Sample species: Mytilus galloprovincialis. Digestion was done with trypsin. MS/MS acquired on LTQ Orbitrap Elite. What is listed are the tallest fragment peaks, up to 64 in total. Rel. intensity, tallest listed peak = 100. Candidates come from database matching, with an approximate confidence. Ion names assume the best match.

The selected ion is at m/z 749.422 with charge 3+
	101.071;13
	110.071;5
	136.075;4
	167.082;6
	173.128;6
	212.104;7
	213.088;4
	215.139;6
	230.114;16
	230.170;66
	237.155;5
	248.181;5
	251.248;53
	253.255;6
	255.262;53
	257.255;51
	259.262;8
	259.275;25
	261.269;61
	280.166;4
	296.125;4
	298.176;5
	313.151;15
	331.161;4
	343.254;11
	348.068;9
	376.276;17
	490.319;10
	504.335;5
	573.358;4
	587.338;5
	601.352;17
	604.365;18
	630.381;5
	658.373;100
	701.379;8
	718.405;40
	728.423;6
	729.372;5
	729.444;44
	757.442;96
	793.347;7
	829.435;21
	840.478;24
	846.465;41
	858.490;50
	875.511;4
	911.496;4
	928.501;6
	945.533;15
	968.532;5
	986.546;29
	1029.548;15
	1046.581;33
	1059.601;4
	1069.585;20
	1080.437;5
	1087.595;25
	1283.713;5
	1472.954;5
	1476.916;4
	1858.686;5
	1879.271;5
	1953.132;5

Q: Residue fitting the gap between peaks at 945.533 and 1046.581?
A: Observed 101.048, residue mass 101.048, matched to threonine (T).

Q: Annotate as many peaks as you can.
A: y1 376.276; y2 490.319; y3 604.365; y4 718.405; y5 846.465; y6 945.533; y7 1046.581; b1 343.254; b4 601.352; b5 658.373; b6 757.442; b7 858.490; b8 986.546; b9 1087.595; y3-17 587.338; y4-17 701.379; y5-17 829.435; y6-17 928.501; y7-17 1029.548; b7-18 840.478; b8-18 968.532; b9-18 1069.585; b11-18 1283.713; a4 573.358; a5 630.381; a6 729.444; a9 1059.601; internal TQ-18 212.104; internal TI 215.139; internal TQ 230.114; internal TQT-18 313.151; internal TQT 331.161; Q immonium 101.071; tag ion 230.170

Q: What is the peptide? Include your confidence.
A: [+229.1629]-ISGNGVTQTITVQNNNK[+229.1629], probability 99%

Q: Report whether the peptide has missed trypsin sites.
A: The peptide contains none.